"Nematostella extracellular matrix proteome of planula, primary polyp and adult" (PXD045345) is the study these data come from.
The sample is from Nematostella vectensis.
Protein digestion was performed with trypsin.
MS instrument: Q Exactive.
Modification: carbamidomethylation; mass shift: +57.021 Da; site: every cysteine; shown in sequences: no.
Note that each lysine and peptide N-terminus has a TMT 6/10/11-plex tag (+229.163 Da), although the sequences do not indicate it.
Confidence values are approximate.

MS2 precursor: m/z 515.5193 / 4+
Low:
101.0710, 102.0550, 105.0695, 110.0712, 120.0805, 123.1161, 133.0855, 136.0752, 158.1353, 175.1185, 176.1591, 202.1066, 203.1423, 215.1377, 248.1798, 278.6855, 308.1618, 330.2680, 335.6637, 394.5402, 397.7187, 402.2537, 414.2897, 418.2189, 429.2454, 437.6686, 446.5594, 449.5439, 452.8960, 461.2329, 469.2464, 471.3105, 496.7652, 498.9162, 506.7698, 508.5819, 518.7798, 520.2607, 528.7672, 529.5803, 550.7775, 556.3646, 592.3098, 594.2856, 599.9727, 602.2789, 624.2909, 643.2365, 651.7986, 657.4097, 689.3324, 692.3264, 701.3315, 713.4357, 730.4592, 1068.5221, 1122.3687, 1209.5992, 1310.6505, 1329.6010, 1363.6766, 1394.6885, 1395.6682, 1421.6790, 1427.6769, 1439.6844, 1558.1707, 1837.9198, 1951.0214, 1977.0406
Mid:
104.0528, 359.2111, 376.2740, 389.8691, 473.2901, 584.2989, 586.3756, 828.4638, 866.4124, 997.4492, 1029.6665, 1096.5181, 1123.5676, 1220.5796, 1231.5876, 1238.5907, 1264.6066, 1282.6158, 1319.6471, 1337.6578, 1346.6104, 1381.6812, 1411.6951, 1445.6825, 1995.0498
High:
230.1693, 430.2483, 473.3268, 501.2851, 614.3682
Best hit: EAAIVDMVLETM(ox)PK + a calcium ion in place of two protons (+37.947 Da) (site open) - 90%
Peak identities:
mz,ion
501.2851,b3
473.3268,y2
614.3682,b4
430.2483,b2
230.1693,tag ion
376.2740,y1
359.2111,b1
866.4124,b6
1282.6158,y9-64
1411.6951,a11
473.2901,a3
1445.6825,y10
586.3756,a4
1381.6812,y10-64
1346.6104,y9
104.0528,imm M
1096.5181,b8
997.4492,b7
1068.5221,a8
1209.5992,b9
102.0550,imm E
402.2537,a2
556.3646,y3-64
1427.6769,y10-18
713.4357,b5
1421.6790,b11-18
657.4097,y4-64
1439.6844,b11